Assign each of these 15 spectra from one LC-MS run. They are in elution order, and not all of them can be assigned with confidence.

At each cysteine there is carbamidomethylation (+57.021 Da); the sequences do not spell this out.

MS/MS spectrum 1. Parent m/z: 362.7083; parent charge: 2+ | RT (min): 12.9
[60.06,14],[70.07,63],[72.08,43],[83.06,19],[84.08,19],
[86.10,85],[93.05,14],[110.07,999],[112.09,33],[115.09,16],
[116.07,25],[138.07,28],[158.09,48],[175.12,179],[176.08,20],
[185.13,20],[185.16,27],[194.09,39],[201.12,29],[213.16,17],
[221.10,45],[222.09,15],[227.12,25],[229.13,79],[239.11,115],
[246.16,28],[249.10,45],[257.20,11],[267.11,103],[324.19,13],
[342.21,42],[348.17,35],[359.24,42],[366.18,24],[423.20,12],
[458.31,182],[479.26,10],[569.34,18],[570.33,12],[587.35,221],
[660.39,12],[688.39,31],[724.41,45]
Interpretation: no reliable match

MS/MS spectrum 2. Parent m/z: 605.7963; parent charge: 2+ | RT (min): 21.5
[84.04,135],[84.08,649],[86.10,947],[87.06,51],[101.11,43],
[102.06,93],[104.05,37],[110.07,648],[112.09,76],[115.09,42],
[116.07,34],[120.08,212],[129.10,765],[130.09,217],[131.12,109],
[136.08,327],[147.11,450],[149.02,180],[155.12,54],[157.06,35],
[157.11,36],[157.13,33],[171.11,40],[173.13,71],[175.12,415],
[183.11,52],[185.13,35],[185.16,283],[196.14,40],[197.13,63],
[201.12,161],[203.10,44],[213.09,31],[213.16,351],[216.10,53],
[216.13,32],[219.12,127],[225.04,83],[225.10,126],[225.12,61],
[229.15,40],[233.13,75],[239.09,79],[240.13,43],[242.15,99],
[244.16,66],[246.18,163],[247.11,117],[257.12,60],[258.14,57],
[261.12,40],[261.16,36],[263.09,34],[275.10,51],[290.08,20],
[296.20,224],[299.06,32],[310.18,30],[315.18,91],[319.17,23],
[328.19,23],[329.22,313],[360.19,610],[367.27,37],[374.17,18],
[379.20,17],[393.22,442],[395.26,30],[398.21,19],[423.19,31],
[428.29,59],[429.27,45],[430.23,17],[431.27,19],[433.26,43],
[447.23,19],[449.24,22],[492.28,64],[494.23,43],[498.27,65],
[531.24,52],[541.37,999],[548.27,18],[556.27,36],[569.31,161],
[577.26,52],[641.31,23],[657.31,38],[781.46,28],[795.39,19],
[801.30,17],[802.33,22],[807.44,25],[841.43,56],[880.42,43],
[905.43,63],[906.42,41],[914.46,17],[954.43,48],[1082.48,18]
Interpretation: no confident match

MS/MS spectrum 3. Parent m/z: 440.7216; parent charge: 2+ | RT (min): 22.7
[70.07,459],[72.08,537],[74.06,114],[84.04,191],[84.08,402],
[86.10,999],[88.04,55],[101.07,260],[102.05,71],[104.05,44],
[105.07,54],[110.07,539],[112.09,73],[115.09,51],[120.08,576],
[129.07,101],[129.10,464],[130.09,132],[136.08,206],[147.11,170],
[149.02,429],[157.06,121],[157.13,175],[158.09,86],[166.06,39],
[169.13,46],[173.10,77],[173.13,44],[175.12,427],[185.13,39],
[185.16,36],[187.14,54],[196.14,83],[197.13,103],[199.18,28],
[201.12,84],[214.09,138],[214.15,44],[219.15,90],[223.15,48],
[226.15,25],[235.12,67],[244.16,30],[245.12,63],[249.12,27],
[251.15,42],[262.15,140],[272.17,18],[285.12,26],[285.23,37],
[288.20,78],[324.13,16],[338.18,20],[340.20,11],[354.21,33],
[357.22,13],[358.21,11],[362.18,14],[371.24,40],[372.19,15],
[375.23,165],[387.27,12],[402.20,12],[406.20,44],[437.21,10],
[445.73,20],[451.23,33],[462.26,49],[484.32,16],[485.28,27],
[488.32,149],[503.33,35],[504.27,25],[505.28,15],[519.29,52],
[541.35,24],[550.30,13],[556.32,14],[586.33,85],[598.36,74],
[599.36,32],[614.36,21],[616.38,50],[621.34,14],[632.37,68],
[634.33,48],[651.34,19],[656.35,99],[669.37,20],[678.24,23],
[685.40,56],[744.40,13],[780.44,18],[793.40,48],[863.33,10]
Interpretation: SKCKDSR (long shot); alternatively SNNRFSR (long shot)
The evidence is split between these peptides.
Peak annotations for the leading candidate: 84.08 = imm(K-NH3); 88.04 = imm(D); 112.09 = imm(R-NH3); 158.09 = y1-NH3; 175.12 = y1; 245.12 = y2-NH3; 262.15 = y2; 504.27 = b4; 505.28 = y4; 793.40 = y6

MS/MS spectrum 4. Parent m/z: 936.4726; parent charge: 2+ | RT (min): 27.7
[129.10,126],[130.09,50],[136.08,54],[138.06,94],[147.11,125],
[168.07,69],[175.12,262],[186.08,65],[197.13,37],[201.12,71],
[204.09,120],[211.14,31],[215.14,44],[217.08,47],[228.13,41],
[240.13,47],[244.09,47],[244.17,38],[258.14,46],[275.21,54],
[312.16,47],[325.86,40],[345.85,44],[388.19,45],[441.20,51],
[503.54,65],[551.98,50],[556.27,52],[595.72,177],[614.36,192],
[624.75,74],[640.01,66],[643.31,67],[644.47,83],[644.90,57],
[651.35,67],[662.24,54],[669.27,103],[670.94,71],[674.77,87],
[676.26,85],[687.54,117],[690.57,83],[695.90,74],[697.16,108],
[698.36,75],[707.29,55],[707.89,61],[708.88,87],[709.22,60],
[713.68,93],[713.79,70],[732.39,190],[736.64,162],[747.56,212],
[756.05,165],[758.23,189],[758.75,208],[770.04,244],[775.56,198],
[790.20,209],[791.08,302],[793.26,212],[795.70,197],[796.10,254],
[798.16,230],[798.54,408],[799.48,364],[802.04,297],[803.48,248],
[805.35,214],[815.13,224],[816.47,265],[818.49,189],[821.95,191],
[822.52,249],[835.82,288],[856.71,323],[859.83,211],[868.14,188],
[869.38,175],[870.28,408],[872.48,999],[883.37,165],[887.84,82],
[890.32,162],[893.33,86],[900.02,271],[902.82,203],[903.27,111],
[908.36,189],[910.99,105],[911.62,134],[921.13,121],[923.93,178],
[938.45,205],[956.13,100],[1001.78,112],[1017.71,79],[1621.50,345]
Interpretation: no reliable match

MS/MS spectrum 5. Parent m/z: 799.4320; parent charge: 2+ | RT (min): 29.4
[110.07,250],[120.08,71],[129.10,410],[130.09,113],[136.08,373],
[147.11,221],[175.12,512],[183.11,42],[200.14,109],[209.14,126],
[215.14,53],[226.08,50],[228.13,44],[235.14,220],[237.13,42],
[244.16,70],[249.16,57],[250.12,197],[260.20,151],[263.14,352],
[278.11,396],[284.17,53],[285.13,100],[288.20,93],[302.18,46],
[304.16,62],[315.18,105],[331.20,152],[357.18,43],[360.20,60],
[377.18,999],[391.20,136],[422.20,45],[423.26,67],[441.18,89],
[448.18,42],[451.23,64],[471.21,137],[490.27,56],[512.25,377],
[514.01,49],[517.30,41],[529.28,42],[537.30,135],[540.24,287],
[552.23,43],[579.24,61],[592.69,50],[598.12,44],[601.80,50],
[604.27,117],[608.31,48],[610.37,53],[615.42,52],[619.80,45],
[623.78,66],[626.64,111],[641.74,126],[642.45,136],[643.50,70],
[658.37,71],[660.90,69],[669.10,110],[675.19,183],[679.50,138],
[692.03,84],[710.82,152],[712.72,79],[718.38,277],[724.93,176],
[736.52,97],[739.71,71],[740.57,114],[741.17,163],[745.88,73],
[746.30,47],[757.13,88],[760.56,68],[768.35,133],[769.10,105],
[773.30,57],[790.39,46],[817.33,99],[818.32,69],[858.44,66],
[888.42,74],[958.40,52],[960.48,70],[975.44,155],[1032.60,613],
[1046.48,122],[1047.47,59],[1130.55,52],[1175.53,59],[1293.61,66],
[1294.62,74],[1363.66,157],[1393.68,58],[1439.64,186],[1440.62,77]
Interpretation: unknown

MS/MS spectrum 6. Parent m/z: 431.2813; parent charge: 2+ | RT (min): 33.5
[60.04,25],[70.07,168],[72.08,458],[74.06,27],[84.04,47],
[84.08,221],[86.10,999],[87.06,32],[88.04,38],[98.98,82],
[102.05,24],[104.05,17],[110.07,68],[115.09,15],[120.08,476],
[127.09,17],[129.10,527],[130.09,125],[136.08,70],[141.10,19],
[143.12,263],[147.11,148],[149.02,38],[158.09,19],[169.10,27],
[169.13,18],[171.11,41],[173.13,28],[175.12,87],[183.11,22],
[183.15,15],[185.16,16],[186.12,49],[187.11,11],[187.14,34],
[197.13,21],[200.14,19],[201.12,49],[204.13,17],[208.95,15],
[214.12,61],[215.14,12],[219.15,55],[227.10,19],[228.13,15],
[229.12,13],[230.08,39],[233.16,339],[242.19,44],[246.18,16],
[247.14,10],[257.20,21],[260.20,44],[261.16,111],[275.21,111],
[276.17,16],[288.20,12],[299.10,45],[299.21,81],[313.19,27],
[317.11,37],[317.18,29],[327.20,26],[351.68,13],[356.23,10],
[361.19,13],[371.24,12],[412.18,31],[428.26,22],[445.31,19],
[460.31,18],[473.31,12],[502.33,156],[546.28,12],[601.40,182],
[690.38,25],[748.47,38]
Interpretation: LFVGGLKK (very likely)
Mass error: -0.4 ppm
Source protein: Putative heterogeneous nuclear ribonucleoprotein (A0A3Q0KG14)
Taxon: Schistosoma mansoni
Order not fixed by the main ion series: G5-L6
Peak annotations: 72.08 = imm(V); 84.08 = imm(K-NH3); 86.10 = imm(L/I); 120.08 = imm(F); 129.10 = y1-H2O; 130.09 = y1-NH3; 143.12 = int GL-CO; 147.11 = y1; 171.11 = int GL; 214.12 = int VGG; 219.15 = int FV-CO; 228.13 = int GGL; 233.16 = a2; 242.19 = int LK; 247.14 = int FV; 257.20 = y2-H2O; 261.16 = b2; 275.21 = y2; 299.21 = int GLK; 327.20 = int VGGL; 356.23 = int GGLK; 361.19 = int FVGG; 445.31 = y4; 502.33 = y5; 601.40 = y6; 748.47 = y7

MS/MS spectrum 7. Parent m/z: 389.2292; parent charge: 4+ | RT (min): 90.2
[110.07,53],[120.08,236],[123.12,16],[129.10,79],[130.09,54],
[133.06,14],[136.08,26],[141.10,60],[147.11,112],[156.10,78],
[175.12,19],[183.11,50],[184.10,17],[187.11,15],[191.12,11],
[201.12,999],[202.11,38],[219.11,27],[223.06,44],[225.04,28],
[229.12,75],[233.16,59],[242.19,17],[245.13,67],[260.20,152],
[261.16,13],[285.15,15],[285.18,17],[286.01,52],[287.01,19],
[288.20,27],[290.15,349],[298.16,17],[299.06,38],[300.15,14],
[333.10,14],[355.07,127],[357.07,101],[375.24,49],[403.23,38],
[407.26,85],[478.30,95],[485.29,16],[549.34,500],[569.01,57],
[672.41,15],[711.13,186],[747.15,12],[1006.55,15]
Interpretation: not identified

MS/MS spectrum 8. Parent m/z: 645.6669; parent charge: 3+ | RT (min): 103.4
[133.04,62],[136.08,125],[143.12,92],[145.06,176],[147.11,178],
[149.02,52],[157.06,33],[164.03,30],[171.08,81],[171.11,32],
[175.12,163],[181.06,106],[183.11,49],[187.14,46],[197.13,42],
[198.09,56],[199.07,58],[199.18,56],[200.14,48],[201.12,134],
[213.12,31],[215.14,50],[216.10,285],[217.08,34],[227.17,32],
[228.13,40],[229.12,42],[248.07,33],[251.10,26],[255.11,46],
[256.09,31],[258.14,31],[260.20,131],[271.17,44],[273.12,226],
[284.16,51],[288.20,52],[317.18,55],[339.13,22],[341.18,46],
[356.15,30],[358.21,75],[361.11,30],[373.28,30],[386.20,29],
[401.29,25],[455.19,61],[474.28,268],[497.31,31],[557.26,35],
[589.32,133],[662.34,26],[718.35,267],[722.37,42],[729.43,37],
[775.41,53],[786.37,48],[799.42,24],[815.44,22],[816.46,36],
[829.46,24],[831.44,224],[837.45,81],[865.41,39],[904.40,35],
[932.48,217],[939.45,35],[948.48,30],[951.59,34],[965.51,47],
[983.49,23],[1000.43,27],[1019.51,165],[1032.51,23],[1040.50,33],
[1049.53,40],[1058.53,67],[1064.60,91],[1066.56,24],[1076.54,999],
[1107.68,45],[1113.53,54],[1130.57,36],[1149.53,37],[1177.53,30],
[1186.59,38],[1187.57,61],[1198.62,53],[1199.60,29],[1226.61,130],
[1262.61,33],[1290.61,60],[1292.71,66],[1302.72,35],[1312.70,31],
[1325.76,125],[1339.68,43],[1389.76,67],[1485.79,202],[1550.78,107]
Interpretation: SGAGICSMGVM[Oxidation]RPELIIK (toss-up); alternatively SGAGICSM[Oxidation]GVMRPELIIK (long shot)
The peaks do not settle the modification site.
Source protein: V-type proton ATPase proteolipid subunit (G4LXI9)
Taxon: Schistosoma mansoni
Peak annotations for the leading candidate: 145.06 = b2; 147.11 = y1; 187.14 = y3++; 198.09 = b3-H2O; 216.10 = b3; 255.11 = b4-H2O; 260.20 = y2; 273.12 = b4; 358.21 = a5; 373.28 = y3; 386.20 = b5; 951.59 = y8-CH4SO; 1107.68 = y10-CH4SO; 1302.72 = y11; 1325.76 = y12-CH4SO; 1389.76 = y12; 1485.79 = y13-CH4SO

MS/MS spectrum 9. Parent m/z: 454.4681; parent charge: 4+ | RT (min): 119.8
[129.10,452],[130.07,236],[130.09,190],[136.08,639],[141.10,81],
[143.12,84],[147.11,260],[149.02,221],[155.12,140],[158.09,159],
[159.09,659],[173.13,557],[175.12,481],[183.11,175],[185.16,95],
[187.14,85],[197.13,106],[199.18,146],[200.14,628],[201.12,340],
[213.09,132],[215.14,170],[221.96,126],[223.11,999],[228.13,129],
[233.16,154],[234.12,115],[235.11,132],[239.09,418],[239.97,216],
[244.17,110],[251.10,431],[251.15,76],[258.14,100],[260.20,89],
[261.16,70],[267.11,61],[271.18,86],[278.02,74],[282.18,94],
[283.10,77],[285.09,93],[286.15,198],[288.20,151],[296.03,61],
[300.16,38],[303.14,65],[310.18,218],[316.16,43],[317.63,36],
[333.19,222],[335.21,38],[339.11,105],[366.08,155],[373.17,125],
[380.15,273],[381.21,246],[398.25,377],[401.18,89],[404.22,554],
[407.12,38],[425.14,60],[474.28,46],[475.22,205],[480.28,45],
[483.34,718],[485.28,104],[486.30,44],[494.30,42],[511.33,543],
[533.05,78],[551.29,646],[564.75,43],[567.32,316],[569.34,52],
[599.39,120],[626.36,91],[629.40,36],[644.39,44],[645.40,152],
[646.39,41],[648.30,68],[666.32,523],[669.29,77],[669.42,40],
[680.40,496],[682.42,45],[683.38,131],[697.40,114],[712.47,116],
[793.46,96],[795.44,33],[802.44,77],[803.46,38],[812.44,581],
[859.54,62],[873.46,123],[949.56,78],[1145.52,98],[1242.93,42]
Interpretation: unidentified
A peptide near this m/z would explain some peaks: RLQLWDFATGR [z=3] - 175.12 = y1; 333.19 = y3; 398.25 = b3; 404.22 = y4; 511.33 = b4; 551.29 = y5; 666.32 = y6; 812.44 = b6

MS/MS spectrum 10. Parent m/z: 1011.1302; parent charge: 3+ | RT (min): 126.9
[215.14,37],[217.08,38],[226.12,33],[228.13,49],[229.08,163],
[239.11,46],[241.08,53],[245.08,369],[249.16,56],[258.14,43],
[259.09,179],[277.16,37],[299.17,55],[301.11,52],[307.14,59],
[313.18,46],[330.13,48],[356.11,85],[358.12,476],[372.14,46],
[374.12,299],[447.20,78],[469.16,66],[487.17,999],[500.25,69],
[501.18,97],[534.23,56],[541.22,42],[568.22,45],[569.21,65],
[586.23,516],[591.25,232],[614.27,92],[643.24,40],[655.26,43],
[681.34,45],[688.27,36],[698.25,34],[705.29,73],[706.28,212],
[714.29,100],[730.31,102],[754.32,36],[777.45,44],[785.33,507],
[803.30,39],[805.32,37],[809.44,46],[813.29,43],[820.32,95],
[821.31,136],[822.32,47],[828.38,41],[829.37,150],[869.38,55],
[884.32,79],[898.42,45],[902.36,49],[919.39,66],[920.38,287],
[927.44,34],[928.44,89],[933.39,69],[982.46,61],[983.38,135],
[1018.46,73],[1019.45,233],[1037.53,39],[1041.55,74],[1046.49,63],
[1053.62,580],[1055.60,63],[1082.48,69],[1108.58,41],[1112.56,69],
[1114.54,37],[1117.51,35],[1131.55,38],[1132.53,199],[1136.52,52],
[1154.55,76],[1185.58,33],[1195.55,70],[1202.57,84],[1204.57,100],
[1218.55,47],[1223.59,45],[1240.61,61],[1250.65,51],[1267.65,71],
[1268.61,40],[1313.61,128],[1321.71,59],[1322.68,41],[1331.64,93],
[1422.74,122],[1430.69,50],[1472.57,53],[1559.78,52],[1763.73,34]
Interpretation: NADMHEDMQETAVHTAAAALDKYEIEK (very likely)
Mass error: -0.4 ppm
Source protein: Probable dynein light chain (Q94748)
Taxon: Schistosoma mansoni
Order not fixed by the main ion series: N1-D3, M4-H5, M8-V13, L20-D21, Y23-K27
Peak annotations: 258.14 = y2-H2O; 301.11 = b3; 569.21 = b5; 643.24 = b11-NH3++; 681.34 = y5; 698.25 = b6; 805.32 = b14++; 809.44 = y6; 813.29 = b7; 1037.53 = y8; 1108.58 = y9; 1223.59 = y22-NH3++; 1250.65 = y11; 1321.71 = y12; 1422.74 = y13; 1472.57 = b13; 1559.78 = y14; 1763.73 = b16-H2O

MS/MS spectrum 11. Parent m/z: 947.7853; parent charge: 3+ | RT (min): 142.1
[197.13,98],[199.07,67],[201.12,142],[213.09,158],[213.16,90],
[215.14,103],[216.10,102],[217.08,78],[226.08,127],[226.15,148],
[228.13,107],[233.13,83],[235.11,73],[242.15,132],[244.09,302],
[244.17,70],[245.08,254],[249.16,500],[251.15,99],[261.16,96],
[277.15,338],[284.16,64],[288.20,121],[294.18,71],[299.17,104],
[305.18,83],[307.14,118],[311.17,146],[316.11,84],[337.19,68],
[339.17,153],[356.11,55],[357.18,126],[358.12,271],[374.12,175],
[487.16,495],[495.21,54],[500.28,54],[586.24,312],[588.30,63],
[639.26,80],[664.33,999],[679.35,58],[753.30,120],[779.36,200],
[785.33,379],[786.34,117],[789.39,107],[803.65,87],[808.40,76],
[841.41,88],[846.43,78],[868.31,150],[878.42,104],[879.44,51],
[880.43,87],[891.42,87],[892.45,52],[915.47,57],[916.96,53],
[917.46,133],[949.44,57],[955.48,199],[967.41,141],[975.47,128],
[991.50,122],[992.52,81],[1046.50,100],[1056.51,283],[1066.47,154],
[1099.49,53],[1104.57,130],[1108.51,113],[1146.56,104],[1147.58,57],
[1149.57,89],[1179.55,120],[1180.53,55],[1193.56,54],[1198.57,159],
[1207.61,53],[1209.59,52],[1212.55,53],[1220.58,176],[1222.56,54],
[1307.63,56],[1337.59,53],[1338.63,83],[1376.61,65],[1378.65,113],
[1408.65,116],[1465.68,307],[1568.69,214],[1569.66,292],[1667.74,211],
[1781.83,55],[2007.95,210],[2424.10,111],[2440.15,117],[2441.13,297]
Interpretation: LYIQGGSNGGLLVCACCNQRPDLFK selected as M+1 (likely)
Peak annotations: 249.16 = a2; 277.15 = b2; 294.18 = y2; 500.28 = b4-H2O; 1337.59 = y10; 1338.63 = b24-H2O++; 1408.65 = y11; 1568.69 = y12; 1667.74 = y13; 2007.95 = y17

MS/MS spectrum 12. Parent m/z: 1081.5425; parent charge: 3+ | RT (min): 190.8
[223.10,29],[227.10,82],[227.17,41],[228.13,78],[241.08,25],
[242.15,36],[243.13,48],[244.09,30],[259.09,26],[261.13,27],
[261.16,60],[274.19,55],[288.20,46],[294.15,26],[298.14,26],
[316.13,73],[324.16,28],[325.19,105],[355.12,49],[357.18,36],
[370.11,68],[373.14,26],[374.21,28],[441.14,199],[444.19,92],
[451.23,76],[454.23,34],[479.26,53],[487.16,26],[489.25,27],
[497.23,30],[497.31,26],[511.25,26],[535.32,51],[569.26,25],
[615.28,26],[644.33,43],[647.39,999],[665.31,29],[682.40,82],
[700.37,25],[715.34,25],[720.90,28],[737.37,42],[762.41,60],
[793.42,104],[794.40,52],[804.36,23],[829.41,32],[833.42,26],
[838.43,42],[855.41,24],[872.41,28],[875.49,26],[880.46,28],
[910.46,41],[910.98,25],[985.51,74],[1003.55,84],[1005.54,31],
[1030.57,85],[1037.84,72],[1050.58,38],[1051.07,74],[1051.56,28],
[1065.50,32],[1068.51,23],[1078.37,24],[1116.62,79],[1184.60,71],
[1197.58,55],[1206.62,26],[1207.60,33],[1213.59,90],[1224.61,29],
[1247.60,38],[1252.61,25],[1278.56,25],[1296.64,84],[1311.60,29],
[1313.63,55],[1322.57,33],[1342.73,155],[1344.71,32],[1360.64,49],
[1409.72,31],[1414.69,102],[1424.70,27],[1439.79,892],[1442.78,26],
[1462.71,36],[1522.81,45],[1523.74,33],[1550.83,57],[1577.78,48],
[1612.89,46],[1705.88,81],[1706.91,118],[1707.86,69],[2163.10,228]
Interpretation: LVGDPNLEFVEM[Oxidation]PAM[Oxidation]QPPEIQIDPYLVR (very likely)
Mass error: +0.5 ppm
Source protein: GTP-binding nuclear protein (G4V793)
Taxon: Schistosoma mansoni
Order not fixed by the main ion series: L1-E8, V10-E11, P13-Q16, P18-I20, P24-L26, V27-R28
Peak annotations: 274.19 = y2; 316.13 = int M[Oxidation]PA; 324.16 = int PPE; 325.19 = int PNL; 374.21 = int PYL; 444.19 = int PAM[Oxidation]Q; 454.23 = int PNLE; 647.39 = y5; 700.37 = int PNLEFV; 762.41 = y6; 838.43 = b8; 875.49 = y7; 985.51 = b9; 1003.55 = y8; 1213.59 = b11; 1296.64 = b12-CH4SO; 1342.73 = y11; 1360.64 = b12; 1439.79 = y12; 1550.83 = y13-NH3

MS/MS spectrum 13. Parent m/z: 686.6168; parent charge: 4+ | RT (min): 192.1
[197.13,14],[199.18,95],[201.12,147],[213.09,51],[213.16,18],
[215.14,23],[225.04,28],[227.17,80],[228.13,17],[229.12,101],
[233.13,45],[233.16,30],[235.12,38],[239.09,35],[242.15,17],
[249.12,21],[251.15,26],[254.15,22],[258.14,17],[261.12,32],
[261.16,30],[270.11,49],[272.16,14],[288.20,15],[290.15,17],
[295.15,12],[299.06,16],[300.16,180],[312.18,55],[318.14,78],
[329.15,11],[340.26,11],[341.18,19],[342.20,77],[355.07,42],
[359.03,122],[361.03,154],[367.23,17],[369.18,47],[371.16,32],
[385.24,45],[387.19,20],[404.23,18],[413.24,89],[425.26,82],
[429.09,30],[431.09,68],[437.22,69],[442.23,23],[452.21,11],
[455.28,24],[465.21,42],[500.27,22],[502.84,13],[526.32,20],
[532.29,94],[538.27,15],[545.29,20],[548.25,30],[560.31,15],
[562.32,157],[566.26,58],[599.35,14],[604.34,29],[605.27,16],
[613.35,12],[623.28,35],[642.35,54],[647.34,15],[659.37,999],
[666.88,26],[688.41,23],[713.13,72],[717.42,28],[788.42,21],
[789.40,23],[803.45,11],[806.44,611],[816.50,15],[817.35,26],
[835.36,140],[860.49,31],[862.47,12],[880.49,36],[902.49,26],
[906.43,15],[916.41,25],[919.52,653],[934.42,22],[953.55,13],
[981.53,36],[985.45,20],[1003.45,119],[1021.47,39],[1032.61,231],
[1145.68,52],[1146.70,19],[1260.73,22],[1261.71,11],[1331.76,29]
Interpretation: no peptide assigned

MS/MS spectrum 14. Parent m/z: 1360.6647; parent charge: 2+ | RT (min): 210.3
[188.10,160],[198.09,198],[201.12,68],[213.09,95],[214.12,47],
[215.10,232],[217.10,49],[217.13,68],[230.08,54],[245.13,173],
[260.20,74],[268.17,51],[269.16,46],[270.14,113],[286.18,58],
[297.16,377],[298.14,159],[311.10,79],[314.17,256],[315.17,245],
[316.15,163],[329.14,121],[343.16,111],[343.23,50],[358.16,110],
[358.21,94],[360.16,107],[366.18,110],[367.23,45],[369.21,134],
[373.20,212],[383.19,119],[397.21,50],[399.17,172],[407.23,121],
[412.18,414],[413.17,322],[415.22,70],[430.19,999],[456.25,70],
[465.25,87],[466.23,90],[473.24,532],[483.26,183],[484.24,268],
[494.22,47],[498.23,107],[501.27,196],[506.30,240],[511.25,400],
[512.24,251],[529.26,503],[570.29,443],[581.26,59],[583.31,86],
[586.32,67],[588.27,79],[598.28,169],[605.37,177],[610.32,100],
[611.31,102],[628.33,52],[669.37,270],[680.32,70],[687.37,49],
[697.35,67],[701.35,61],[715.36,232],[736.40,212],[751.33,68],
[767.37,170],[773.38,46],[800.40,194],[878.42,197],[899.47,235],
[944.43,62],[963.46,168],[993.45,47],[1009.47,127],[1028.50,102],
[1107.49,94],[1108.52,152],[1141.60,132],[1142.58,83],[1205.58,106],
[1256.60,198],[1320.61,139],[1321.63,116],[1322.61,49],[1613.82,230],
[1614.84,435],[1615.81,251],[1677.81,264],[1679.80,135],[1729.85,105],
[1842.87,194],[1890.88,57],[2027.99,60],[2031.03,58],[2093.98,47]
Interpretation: NTVDVVSVNDPFIDLEYMVYM[Oxidation]IK (near certain)
Mass error: +0.9 ppm
Order not fixed by the main ion series: N1-V3, V8-D10, P11-I13, L15-E16, I22-K23
Peak annotations: 188.10 = a2; 198.09 = b2-H2O; 201.12 = int TV; 213.09 = int DP; 214.12 = int VN; 215.10 = int VD; 217.13 = int PF-CO; 230.08 = int ND; 245.13 = int PF; 260.20 = y2; 268.17 = int VVS-H2O; 286.18 = int VVS; 297.16 = b3-H2O; 298.14 = b3-NH3; 311.10 = int YM[Oxidation]; 314.17 = int VDV; 315.17 = b3; 316.15 = int TVD; 329.14 = int VND; 343.23 = y3-CH4SO; 358.16 = int DLE; 358.21 = int PFI; 360.16 = int DPF; 407.23 = y3; 412.18 = b4-H2O; 413.17 = b4-NH3; 415.22 = int TVDV; 430.19 = b4; 473.24 = int DPFI; 501.27 = a5; 506.30 = y4-CH4SO; 511.25 = b5-H2O; 529.26 = b5; 570.29 = y4; 586.32 = int PFIDL; 605.37 = y5-CH4SO; 610.32 = b6-H2O; 611.31 = b6-NH3; 628.33 = b6; 669.37 = y5; 687.37 = a7; 697.35 = b7-H2O; 715.36 = b7; 736.40 = y6-CH4SO; 800.40 = y6; 899.47 = y7-CH4SO; 963.46 = y7; 1141.60 = y9-CH4SO; 1205.58 = y9; 1320.61 = y10; 1613.82 = y13-CH4SO; 1677.81 = y13

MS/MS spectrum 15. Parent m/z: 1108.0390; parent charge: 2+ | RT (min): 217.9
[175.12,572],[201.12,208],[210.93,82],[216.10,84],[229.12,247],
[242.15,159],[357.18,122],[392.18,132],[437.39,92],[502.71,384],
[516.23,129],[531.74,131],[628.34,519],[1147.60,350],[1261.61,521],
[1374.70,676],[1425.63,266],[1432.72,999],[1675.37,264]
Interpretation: none found

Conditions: Taxonomy: Schistosoma mansoni. The sample: material: male posterior third (back end); time: adult, 45 days after mouse infection; sex: male. Proteins were digested with trypsin.